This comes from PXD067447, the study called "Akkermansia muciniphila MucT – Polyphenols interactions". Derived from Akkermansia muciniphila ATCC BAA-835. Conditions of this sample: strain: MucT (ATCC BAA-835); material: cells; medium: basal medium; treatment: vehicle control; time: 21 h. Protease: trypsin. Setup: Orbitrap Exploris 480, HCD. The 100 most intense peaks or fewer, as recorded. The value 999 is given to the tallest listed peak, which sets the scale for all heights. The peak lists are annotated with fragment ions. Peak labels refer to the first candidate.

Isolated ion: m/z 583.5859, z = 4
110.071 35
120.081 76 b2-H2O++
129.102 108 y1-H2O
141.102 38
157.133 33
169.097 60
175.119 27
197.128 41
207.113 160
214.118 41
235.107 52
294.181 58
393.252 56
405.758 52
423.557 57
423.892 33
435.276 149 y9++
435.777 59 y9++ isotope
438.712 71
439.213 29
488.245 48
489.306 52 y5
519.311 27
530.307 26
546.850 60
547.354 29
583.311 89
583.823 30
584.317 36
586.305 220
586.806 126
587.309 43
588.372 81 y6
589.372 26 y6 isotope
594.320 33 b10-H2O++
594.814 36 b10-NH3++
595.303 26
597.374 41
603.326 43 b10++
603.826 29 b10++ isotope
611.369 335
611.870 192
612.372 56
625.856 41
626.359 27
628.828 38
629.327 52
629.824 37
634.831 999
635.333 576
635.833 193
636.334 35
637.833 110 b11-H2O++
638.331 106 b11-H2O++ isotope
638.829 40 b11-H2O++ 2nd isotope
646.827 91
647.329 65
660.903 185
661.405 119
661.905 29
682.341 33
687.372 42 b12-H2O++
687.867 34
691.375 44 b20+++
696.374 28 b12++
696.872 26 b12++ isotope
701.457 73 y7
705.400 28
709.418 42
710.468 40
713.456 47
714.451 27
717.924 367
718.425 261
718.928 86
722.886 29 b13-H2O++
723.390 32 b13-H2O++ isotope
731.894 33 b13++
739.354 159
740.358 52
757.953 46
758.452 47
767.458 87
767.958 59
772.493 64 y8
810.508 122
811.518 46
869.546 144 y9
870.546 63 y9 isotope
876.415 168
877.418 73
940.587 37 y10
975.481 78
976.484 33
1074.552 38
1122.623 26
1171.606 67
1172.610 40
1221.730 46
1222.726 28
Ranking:
- QKARPYLFSNSVAPAIVAASIK	highly likely
Modified residues: none
Molecular formula: C107H175N29O29
Theoretical neutral mass: 2330.3111 Da
Mass error: +1.5 ppm
Matched intensity: 18%
Cleavages seen: 8 of 21
From protein: 2-amino-3-ketobutyrate coenzyme A ligase (kbl, B2ULD3)
Residues: 267-288
Protein's organism: Akkermansia muciniphila
Precursor neutral mass: 2330.314 Da
Apparently also in the isolation window: ALKQLRPLTAEVNVLPPVVHGSAMFAR [z=5] - 175.119 y1 | 595.303 y5 | 710.468 b6 | 739.354 y7 | 876.415 y8 | 975.481 y9 | 1074.552 y10 | 1171.606 y11 | 1221.730 b11